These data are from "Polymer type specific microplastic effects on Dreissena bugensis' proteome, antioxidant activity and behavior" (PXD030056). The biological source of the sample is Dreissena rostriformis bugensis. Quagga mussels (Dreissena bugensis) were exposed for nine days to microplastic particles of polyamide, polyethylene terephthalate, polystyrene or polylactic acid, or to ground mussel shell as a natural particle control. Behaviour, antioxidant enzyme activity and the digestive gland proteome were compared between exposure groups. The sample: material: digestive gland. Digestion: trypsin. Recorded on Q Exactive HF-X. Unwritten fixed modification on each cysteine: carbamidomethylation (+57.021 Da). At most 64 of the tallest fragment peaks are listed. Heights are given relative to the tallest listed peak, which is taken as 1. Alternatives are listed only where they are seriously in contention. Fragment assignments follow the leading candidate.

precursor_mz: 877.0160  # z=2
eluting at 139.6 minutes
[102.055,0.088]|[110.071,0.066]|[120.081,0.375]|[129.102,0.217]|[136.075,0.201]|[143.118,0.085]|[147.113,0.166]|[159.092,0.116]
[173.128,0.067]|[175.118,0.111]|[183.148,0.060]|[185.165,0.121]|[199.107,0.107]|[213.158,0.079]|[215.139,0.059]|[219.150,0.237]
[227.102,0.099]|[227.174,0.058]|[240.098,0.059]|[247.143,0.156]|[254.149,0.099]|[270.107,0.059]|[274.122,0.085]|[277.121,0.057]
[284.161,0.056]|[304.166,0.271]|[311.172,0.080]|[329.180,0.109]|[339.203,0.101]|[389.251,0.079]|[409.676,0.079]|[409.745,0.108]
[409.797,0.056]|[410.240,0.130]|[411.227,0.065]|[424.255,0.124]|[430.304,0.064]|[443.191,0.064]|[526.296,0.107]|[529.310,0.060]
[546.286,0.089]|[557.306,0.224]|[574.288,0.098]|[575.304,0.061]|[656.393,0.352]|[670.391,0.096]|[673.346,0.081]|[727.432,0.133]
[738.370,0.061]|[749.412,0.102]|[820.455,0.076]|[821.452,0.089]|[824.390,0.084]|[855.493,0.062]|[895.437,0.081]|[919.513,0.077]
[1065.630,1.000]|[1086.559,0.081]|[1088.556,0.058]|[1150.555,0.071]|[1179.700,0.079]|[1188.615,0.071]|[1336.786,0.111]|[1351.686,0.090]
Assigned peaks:
147.11 y1 +K
430.30 y4 +LAV
656.39 y6 +PE
727.43 y7 +A
855.49 y8 +Q
1065.63 y10 +PL
1336.79 y13 +GTI
247.14 b2 +FV
304.17 b3 +G
129.10 y1-H2O
557.31 b6-H2O
670.39 b7-H2O
219.15 a2
199.11 internal PE-CO
215.14 internal TI
227.10 internal PE
329.18 internal GLGT
339.20 internal PLQ
410.24 internal PLQA
102.06 Imm-E
120.08 Imm-F
Peptide call: FVGLGTIPLQAPELAVK (prob. 99%)
Modifications: none
Elemental formula: C83H137N19O22
Calculated monoisotopic mass: 1752.0186 Da
Explained intensity: 54%
Backbone bonds with an ion: 9 of 16